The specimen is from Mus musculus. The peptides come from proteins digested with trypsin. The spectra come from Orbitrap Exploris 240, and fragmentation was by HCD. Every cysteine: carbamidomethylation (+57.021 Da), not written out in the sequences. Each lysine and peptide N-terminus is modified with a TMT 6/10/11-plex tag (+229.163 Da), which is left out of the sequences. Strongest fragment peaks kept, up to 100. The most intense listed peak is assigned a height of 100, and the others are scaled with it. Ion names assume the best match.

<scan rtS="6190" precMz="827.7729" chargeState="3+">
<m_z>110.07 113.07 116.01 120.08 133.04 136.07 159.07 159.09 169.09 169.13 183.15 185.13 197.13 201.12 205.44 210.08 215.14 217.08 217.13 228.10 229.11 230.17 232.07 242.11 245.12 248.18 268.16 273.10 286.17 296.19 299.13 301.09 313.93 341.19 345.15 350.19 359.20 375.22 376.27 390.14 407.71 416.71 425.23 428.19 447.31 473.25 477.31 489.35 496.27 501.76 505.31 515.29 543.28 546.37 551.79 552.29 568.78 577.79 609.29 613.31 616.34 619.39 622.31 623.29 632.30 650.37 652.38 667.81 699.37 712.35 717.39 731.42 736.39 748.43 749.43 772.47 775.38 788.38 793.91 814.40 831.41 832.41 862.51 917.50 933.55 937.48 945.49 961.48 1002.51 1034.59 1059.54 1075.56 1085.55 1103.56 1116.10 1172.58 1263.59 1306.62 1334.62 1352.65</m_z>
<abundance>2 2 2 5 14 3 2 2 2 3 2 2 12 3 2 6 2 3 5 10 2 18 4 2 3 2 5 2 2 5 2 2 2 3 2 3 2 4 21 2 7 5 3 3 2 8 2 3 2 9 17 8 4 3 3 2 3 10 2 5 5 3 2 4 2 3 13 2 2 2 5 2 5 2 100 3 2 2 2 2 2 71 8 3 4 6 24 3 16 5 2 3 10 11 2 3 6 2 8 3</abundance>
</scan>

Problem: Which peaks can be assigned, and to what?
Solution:
376.27: y1 +K
505.31: y2 +E
652.38: y3 +F
749.43: y4 +P
375.22: y4 2+
862.51: y5 +I
933.55: y6 +A
1034.59: y7 +T
515.29: b3 +GLD
616.34: b4 +T
717.39: b5 +T
832.41: b6 +D
945.49: b7 +I
1002.51: b8 +G
1103.56: b9 +T
1263.59: b10 +C
1334.62: b11 +A
731.42: y4-H2O
699.37: b5-H2O
814.40: b6-H2O
1085.55: b9-H2O
917.50: a7
1075.56: a9
1306.62: a11
159.07: int GT
185.13: int AI
197.13: int IT-H2O
201.12: int LD-CO
215.14: int IT
217.08: int DT
217.13: int PF-CO
229.11: int LD
232.07: int CA
245.12: int PF
268.16: int AIT-H2O
286.17: int AIT
345.15: int CAI
390.14: int GTCA
120.08: imm(F)
133.04: imm(C(cam))
230.17: whole tag

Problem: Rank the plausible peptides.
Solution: GLDTTDIGTCAITAIPFEK
Certainty: 99%
Also possible: none

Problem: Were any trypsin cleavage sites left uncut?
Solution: It has none.

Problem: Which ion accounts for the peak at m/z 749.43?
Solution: Ion y4 is the peak at m/z 749.43: the last 4 residues (PFEK), charge 1+.

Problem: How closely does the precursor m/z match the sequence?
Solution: Calculated m/z 827.7819 implies an error of -10.9 ppm.